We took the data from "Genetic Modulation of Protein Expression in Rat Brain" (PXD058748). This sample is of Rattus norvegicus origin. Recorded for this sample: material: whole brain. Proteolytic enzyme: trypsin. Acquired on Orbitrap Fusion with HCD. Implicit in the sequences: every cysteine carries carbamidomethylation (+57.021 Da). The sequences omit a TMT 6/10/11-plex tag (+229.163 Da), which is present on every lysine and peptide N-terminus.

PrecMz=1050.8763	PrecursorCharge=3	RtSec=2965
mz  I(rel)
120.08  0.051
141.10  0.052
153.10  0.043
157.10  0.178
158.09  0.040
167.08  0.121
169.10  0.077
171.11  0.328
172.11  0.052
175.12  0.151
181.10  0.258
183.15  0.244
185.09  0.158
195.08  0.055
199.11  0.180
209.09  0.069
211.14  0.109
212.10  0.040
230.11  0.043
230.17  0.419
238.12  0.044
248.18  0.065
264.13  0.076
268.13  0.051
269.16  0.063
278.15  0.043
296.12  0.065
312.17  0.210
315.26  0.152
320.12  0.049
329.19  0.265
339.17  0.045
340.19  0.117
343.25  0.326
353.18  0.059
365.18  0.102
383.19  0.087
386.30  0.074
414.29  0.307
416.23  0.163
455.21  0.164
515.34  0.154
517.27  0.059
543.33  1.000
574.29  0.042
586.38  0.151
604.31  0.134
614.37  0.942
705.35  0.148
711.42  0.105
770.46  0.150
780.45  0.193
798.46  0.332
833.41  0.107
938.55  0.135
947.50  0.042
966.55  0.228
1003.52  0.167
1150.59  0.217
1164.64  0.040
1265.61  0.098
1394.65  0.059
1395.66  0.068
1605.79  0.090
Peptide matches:
#1 LAEAPSPAPTPSPTPLEDFGLQTSTSPGR (confident, 99%)
Modifications: only the fixed ones; Calculated mass: 3149.6084 Da; Share of listed intensity explained: 90%; Backbone bonds with an ion: 19 of 28; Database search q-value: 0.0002; Source protein: Scribble planar cell polarity protein (Scrib, A0ABK0LKA1); Organism: Rattus norvegicus
Annotated peaks: immonium F (120.08), int AP-CO (141.10), int PS-CO (157.10), y1-NH3+ (158.09), int PS-H2O (167.08), int AP (169.10), int GL (171.11), y1+ (175.12), int PT-H2O (181.10), int PL-CO (183.15), int PS (185.09), int PT (199.11), int PL (211.14), int QT-H2O (212.10), int QT (230.11), intact tag (230.17), y3-NH3+ (312.17), a1+ (315.26), int DFG (320.12), y3+ (329.19), int PLE (340.19), b1+ (343.25), y7++ (353.18), int PTPS (383.19), a2+ (386.30), b2+ (414.29), y4+ (416.23), int PLED (455.21), a3+ (515.34), y5+ (517.27), b3+ (543.33), a4+ (586.38), y6+ (604.31), b4+ (614.37), y7+ (705.35), b5+ (711.42), a6+ (770.46), b6-H2O+ (780.45), b6+ (798.46), y8+ (833.41), a8+ (938.55), b8+ (966.55), y10+ (1003.52), y11+ (1150.59), b10+ (1164.64), y12+ (1265.61), y13+ (1394.65), y13+ isotope (1395.66)